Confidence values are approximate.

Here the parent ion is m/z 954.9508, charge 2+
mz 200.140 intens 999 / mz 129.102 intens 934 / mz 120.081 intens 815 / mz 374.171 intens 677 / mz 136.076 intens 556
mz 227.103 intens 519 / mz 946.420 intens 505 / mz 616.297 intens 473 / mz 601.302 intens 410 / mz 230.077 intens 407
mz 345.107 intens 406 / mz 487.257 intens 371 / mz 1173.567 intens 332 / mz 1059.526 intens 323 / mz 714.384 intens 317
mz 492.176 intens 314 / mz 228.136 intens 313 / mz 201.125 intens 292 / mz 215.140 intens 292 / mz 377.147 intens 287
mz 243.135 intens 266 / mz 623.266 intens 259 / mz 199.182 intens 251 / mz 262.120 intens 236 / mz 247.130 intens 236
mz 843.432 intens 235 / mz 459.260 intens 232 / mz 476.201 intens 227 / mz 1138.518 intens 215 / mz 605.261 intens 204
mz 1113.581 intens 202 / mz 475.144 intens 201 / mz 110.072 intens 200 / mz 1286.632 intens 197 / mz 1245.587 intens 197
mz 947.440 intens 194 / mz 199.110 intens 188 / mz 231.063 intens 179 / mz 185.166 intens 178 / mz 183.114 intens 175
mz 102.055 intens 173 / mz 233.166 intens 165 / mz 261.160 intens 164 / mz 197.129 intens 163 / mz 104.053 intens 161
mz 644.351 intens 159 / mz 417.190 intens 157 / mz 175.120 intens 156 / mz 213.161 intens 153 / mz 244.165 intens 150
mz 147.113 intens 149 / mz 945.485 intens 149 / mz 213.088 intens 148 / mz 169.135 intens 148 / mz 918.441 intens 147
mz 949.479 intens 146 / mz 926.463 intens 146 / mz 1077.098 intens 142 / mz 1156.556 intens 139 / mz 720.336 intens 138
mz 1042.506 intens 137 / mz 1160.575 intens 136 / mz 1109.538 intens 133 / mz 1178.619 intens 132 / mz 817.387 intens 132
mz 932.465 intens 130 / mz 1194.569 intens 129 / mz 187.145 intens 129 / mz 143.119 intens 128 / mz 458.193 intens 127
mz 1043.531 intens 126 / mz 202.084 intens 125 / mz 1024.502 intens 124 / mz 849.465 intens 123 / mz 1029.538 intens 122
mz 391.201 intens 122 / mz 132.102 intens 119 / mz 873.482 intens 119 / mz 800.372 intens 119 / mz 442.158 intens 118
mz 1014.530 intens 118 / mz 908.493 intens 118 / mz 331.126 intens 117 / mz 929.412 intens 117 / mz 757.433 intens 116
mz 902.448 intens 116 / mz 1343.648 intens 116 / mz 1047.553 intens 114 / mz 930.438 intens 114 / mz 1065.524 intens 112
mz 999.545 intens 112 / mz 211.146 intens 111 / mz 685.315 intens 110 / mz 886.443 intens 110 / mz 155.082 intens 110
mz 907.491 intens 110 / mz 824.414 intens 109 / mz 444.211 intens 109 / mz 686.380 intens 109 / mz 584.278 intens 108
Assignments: 132.102 y1, 247.130 y2, 476.201 y4, 623.266 y5, 228.136 b2, 601.302 b5, 714.384 b6, 843.432 b7, 1286.632 b11, 458.193 y4-H2O, 605.261 y5-H2O, 584.278 b5-NH3, 200.140 a2, 331.126 ESN internal, 345.107 NDD internal, 374.171 PEF internal, 377.147 FND internal, 444.211 IESN internal, 487.257 IPEF internal, 492.176 FNDD internal, 616.297 PEFIE internal, 102.055 imm. E, 120.081 imm. F
Call: NIPEFIESNELFNDDL
Probability: 0.99
Close rivals: none close
Modified residues: none | Elemental formula: C85H125N19O31 | Monoisotopic mass: 1907.8789 Da | Precursor error: +4.3 ppm | Explained intensity: 35% | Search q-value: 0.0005 | Protein: Uncharacterized protein (MMP1264, Q6LXT3) | Residues: 482-497 | Taxon: Methanococcus maripaludis | Observed mass: 1907.887 Da

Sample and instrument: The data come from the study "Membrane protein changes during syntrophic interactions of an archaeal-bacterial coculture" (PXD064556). The study's record names Nitratidesulfovibrio vulgaris str. Hildenborough and Methanococcus maripaludis S2. Sample conditions: treatment: monoculture; material: whole cells; medium: CCMA medium, anaerobic, 37 °C; time: stationary phase. Proteins were proteolysed with trypsin. Instrument: Orbitrap Exploris 480 (fragmentation by HCD).